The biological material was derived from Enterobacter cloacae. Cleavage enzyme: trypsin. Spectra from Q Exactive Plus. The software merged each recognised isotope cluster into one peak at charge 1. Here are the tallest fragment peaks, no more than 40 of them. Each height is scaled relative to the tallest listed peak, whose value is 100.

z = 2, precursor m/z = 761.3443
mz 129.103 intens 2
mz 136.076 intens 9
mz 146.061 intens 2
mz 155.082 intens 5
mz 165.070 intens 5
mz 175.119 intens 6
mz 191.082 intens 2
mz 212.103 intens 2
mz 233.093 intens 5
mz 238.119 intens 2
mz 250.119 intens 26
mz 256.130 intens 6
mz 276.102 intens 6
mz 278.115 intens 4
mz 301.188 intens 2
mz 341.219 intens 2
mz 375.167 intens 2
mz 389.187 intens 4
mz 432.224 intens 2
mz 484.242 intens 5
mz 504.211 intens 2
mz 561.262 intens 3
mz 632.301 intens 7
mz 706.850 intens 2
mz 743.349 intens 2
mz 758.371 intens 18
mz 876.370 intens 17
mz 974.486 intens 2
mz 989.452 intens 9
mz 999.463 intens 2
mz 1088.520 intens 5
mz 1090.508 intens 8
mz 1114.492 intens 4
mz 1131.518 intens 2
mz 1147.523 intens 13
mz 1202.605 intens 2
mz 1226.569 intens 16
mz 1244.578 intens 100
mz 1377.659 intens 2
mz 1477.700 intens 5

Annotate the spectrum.
136.076 imm. Y; 155.082 int(PG); 175.119 y1; 238.119 int(PGT-H2O); 250.119 a2; 256.130 int(PGT); 278.115 b2; 375.167 b3; 432.224 y3; 484.242 int(PGTLD); 561.262 y4; 632.301 y5; 876.370 y7; 989.452 y8; 1090.508 y9; 1147.523 y10; 1226.569 y11-H2O; 1244.578 y11

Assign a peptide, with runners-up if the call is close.
NYPGTLDEAEQER (high, 99%)